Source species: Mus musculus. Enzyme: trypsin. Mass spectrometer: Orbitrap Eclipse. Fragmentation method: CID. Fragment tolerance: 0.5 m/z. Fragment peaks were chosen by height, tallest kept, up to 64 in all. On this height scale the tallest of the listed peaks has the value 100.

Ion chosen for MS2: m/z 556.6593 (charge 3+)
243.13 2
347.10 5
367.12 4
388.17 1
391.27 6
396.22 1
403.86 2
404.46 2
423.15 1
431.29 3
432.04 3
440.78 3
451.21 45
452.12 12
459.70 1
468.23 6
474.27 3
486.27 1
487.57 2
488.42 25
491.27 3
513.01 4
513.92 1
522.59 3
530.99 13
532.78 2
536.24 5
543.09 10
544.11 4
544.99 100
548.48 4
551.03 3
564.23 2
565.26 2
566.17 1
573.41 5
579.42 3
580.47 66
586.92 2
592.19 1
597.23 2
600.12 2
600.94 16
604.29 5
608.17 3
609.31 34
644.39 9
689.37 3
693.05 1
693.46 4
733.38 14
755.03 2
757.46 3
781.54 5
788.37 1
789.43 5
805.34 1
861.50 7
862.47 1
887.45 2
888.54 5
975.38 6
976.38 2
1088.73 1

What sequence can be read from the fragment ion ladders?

The precursor ion (m/z 556.6593, charge 3+) has a neutral mass of 1666.956 Da.

y series, C-terminal residue first, counted from water plus a proton (19.018):
y1 451.21: +432.19 = K(+304.21)
y2 580.47: +129.26 = E
y3 693.46: +112.99 = L/I
MH+ - last y ion: 974.50 = residues left unassigned

b-ion ladder, read starting at the N-terminus, from a single proton (1.007):
b1 491.27: +490.26 = W with the terminal +304.21
b2 604.29: +113.02 = L/I
b3 733.38: +129.09 = E
b4 861.50: +128.12 = Q
b5 975.38: +113.88 = N
Between the last b ion and the whole peptide (MH+ - H2O): 674.57 = residues left unassigned

The matching peptide is (tmtpro)-WLEQNLEK(tmtpro); 1666.954 Da is its calculated mass. Note that the steps do not separate L from I.

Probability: 0.99
Marked peaks:
404.46,y4^2
431.29,b4^2
451.21,y1
452.12,y1 isotope
468.23,y5^2
488.42,b5^2
491.27,b1
544.99,b6^2
580.47,y2
604.29,b2
609.31,b7^2
693.46,y3
733.38,b3
789.43,y4-H2O
861.50,b4
862.47,b4 isotope
975.38,b5
976.38,b5 isotope